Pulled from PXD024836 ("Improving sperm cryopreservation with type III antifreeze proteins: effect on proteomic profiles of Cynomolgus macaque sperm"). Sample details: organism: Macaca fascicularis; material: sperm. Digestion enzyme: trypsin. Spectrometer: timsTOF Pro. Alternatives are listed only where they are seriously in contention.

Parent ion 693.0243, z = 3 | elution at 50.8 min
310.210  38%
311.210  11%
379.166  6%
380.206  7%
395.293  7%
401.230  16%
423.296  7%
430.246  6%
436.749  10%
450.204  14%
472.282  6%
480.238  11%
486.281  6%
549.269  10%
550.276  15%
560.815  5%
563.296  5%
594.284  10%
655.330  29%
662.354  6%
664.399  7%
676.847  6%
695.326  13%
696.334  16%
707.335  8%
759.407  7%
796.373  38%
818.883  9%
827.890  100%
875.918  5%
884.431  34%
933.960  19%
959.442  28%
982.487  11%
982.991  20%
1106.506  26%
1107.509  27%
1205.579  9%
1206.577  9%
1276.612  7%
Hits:
1. LPVIPGSHAVFYTTNFGEK (near certain)
PTMs: none | Chemical formula: C98H145N23O27 | Theoretical neutral mass: 2076.0680 Da | Cleavages seen: 13 of 18 | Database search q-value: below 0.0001 | Observed mass: 2076.051 Da | Residues whose order the peaks leave open: P5-S7, F16-K19
Explained peaks:
b3	310.210
int. PGSH	379.166
b8++	401.230
b4	423.296
b9++	436.749
int. PGSHA	450.204
y4	480.238
b10++	486.281
y5	594.284
y18+++	655.330
b7	664.399
y6	695.326
y12++	707.335
y7	796.373
y15-H2O++	818.883
y15++	827.890
y16-NH3++	875.918
y16++	884.431
y17++	933.960
y8	959.442
y18++	982.487
y18++ M+1	982.991
y9	1106.506
y9 M+1	1107.509
y10	1205.579
y10 M+1	1206.577
y11	1276.612